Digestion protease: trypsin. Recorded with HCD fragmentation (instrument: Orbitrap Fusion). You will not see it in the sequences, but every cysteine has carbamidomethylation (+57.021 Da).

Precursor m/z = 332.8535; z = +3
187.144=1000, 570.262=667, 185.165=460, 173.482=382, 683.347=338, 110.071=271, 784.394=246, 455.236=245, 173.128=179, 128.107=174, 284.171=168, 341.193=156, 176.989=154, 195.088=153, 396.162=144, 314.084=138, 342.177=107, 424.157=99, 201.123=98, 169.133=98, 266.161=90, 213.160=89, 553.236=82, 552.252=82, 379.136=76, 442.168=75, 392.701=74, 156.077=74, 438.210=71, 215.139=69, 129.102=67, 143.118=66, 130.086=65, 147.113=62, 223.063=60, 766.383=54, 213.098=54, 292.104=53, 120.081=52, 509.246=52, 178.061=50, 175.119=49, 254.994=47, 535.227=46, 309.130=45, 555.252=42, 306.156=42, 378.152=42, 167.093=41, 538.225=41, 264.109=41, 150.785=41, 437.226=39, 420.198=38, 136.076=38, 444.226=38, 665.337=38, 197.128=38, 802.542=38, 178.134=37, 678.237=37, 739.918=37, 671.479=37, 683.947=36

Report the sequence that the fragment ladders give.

The uncharged mass of the precursor at m/z 332.8535 (3+) is 995.539 Da.

y ions in order from the C-terminus, measured from water plus a proton (19.018):
y1 147.113: +128.095 = K
y2 284.171: +137.058 = H
y3 341.193: +57.022 = G
y4 455.236: +114.043 = N
y5 570.262: +115.026 = D
y6 683.347: +113.085 = L/I
y7 784.394: +101.047 = T
From: last y ion; to: whole peptide (MH+); difference: 212.15 = a mass that would fit L/I + V

Sequence with mass gaps: [212.15]TLDNGHK. Leu and Ile weigh the same, so both are written L.

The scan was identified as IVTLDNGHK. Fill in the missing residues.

212.15 Da is IV, whose residues add up to 212.152.
The whole peptide comes to 995.540 Da, against 995.539 measured.

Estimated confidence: confident
Marked peaks: 110.07 (imm. H); 129.10 (y1-H2O); 130.09 (y1-NH3); 147.11 (y1); 167.09 (GH-CO internal); 173.13 (VT-CO internal); 185.17 (a2); 187.14 (TL-CO internal); 195.09 (GH internal); 197.13 (TL-H2O internal); 201.12 (VT internal); 213.16 (b2); 215.14 (TL internal); 266.16 (y2-H2O); 284.17 (y2); 309.13 (NGH internal); 341.19 (y3); 342.18 (y6²⁺); 392.70 (y7²⁺); 424.16 (DNGH internal); 437.23 (y4-H2O); 438.21 (y4-NH3); 455.24 (y4); 552.25 (y5-H2O); 553.24 (y5-NH3); 570.26 (y5); 665.34 (y6-H2O); 683.35 (y6); 766.38 (y7-H2O); 784.39 (y7)